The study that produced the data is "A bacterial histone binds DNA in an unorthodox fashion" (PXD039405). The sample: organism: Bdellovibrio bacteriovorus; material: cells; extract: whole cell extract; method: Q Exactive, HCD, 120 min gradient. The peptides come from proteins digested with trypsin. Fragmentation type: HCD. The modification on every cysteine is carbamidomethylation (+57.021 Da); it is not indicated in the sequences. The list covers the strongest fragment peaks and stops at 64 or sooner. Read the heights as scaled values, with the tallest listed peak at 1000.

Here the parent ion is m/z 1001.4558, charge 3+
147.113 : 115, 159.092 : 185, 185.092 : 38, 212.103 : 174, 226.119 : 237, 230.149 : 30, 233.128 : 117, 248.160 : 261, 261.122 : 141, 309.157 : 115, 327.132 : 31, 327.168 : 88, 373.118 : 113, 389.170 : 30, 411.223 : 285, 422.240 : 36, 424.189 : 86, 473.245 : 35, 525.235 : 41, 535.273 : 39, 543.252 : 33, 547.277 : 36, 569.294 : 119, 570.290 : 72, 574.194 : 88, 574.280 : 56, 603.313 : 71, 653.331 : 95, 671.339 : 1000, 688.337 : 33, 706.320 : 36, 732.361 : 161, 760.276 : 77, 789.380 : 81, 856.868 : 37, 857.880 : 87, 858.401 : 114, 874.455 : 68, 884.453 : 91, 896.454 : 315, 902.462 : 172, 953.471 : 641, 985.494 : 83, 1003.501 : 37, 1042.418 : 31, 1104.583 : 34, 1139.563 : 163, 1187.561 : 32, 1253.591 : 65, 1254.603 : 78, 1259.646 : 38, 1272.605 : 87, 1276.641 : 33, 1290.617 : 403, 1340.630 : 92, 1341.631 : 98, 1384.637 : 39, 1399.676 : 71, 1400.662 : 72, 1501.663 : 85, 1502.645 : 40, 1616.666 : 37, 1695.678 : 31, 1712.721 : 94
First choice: YPQTLEGLTTADPN(+0.98)CSNWGPQPYYTK, probability 0.90
Backbone bonds with an ion: 17 of 25
Neutral mass: 3001.346 Da
Annotation:
- 147.113: y1
- 159.092: imm W
- 226.119: int. PQ
- 230.149: y2-H2O
- 233.128: a2
- 248.160: y2
- 261.122: b2
- 327.132: int. YY
- 327.168: y5-H2O^2
- 373.118: int. PN(+0.98)C
- 411.223: y3
- 424.189: int. PYY
- 525.235: int. PYYT
- 569.294: int. PQTLE
- 574.194: int. PN(+0.98)CSN
- 574.280: y4
- 603.313: b5
- 653.331: y5-H2O
- 671.339: y5
- 732.361: b6
- 760.276: int. PN(+0.98)CSNW
- 789.380: b7
- 856.868: y14^2
- 884.453: b8-H2O
- 896.454: y7
- 902.462: b8
- 953.471: y8
- 985.494: b9-H2O
- 1003.501: b9
- 1139.563: y9
- 1253.591: y10
- 1254.603: y10 M+1
- 1272.605: b12-H2O
- 1290.617: b12
- 1340.630: y11
- 1341.631: y11 M+1
- 1712.721: y14